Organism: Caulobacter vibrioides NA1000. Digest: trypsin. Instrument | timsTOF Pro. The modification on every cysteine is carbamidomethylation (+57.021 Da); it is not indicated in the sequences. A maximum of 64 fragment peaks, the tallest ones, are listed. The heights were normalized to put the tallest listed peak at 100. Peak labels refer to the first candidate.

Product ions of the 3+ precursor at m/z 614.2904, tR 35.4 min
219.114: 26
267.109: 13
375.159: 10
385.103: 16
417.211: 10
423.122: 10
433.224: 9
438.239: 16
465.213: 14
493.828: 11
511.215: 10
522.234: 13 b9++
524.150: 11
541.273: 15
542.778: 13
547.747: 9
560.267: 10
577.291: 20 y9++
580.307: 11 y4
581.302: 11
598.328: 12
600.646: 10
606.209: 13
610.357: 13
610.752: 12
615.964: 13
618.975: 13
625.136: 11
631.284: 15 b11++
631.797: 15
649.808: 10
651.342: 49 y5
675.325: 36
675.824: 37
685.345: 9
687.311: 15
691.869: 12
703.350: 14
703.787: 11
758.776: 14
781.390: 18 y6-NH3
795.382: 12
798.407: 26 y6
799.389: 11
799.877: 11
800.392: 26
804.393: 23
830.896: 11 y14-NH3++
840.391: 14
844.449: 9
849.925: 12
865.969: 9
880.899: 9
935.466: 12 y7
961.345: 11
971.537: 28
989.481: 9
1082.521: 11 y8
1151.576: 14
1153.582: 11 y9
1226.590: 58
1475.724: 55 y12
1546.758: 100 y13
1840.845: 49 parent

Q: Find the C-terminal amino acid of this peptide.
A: The residue is arginine (R).

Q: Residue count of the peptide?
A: Residues: 15.

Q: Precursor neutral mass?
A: With 1.00728 as the proton mass, (m/z − 1.00728) × 3 = 1839.849 Da.

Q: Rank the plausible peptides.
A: YMAANHAFHFALYER, probability 99%